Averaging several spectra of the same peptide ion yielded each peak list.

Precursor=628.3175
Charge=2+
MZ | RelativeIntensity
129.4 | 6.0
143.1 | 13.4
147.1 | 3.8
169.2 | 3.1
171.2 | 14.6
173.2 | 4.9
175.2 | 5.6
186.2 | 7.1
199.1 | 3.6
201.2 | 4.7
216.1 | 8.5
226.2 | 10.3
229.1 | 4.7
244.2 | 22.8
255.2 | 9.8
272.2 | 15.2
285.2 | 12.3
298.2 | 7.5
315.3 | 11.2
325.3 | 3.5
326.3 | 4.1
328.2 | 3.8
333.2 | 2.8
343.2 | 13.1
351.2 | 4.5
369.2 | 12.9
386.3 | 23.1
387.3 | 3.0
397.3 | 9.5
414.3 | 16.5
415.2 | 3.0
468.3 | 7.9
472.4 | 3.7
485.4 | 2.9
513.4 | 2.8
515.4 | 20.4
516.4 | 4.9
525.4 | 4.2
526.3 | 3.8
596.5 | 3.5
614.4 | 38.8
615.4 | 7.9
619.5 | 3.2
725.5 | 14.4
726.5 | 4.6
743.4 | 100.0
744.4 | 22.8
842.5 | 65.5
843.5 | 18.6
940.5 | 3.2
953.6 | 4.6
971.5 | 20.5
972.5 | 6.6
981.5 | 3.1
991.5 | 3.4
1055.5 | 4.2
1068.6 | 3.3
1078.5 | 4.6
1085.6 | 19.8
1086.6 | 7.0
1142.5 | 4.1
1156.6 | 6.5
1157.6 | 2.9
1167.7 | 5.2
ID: VANEVEVENPR 99%
Elemental formula: C52H86N16O20 | Order not fixed by the main ion series: none
Peak annotations: {"a2": 143.1, "b2": 171.2, "y1": 175.2, "y2-NH3": 255.2, "y2": 272.2, "b3": 285.2, "y3-NH3": 369.2, "y3": 386.3, "y3 isotope": 387.3, "b4-NH3": 397.3, "b4": 414.3, "b4 isotope": 415.2, "a5": 485.4, "b5": 513.4, "y4": 515.4, "y4 isotope": 516.4, "y5-H2O": 596.5, "y5": 614.4, "y5 isotope": 615.4, "p-H2O 2+": 619.5, "y6-H2O": 725.5, "y6": 743.4, "y6 isotope": 744.4, "y7": 842.5, "y7 isotope": 843.5, "y8-H2O": 953.6, "y8": 971.5, "y8 isotope": 972.5, "y9-NH3": 1068.6, "y9": 1085.6, "y9 isotope": 1086.6, "y10": 1156.6, "y10 isotope": 1157.6}

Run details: In terms of species, the sample is from Zea mays. Dissociation method: HCD. Fragment masses are of low resolution, good to about 0.5 m/z.